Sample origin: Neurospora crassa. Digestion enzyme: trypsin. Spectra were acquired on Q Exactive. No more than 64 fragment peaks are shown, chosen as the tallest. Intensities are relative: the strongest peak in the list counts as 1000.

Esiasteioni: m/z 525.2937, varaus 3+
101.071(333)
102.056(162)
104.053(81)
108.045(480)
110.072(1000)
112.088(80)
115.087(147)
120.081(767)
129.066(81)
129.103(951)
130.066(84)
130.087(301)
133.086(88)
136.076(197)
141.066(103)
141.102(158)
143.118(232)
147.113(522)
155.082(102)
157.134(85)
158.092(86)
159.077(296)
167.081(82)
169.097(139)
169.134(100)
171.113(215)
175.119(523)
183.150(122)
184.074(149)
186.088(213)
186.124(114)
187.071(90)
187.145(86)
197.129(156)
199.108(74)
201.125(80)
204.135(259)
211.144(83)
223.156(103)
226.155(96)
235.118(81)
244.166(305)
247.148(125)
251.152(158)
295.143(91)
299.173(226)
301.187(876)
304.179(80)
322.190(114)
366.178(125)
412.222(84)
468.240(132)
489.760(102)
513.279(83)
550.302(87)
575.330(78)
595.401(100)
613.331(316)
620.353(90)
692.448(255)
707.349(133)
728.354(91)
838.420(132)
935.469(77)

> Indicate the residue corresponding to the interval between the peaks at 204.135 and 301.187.
Gap of 97.052 observed, consistent with residue mass 97.053 for proline (P).

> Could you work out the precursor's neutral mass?
Result 1572.859 Da; calc: (m/z − 1.00728) × 3.

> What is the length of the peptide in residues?
Its length is 15 residues.

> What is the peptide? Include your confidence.
LGQIALHIDPSQPGK (confidence 0.99)

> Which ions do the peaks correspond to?
101.071 -> Imm-Q | 110.072 -> Imm-H | 129.103 -> y1-H2O | 130.087 -> y1-NH3 | 143.118 -> a2 | 147.113 -> y1 | 171.113 -> b2 | 186.124 -> y2-H2O | 204.135 -> y2 | 299.173 -> b3 | 301.187 -> y3 | 322.190 -> internal-ALH | 366.178 -> internal-HID | 412.222 -> y4-NH3 | 489.760 -> y9(2+) | 613.331 -> y6 | 728.354 -> y7

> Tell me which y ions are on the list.
y1, y2, y3, y6, y7 and y9.